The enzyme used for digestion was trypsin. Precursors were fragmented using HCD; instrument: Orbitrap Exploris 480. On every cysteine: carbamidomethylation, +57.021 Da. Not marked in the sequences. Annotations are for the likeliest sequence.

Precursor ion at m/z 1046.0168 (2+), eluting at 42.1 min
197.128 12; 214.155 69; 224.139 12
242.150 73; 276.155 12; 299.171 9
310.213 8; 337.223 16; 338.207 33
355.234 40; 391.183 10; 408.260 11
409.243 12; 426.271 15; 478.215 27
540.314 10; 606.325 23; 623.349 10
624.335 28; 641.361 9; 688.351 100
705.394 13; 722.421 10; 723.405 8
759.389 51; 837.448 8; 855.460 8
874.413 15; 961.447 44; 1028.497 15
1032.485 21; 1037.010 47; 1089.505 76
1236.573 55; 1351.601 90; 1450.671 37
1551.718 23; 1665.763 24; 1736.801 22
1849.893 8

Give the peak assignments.
| m/z | ion |
|---|---|
| 276.155 | y2 +EK |
| 391.183 | y3 +D |
| 478.215 | y4 +S |
| 688.351 | y6 +PL |
| 759.389 | y7 +A |
| 874.413 | y8 +D |
| 961.447 | y9 +S |
| 1032.485 | y10 +A |
| 1089.505 | y11 +G |
| 1236.573 | y12 +F |
| 1351.601 | y13 +D |
| 1450.671 | y14 +V |
| 1551.718 | y15 +T |
| 1665.763 | y16 +N |
| 1736.801 | y17 +A |
| 1849.893 | y18 +I |
| 242.150 | b2 +QI |
| 355.234 | b3 +I |
| 426.271 | b4 +A |
| 540.314 | b5 +N |
| 641.361 | b6 +T |
| 855.460 | b8 +VD |
| 224.139 | b2-H2O |
| 337.223 | b3-H2O |
| 338.207 | b3-NH3 |
| 408.260 | b4-H2O |
| 409.243 | b4-NH3 |
| 623.349 | b6-H2O |
| 624.335 | b6-NH3 |
| 722.421 | b7-H2O |
| 723.405 | b7-NH3 |
| 837.448 | b8-H2O |
| 214.155 | a2 |
| 1037.010 | parent-H2O++ |
| 299.171 | int IAN |

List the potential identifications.
QIIANTVDFGASDAPLSDEK, 0.99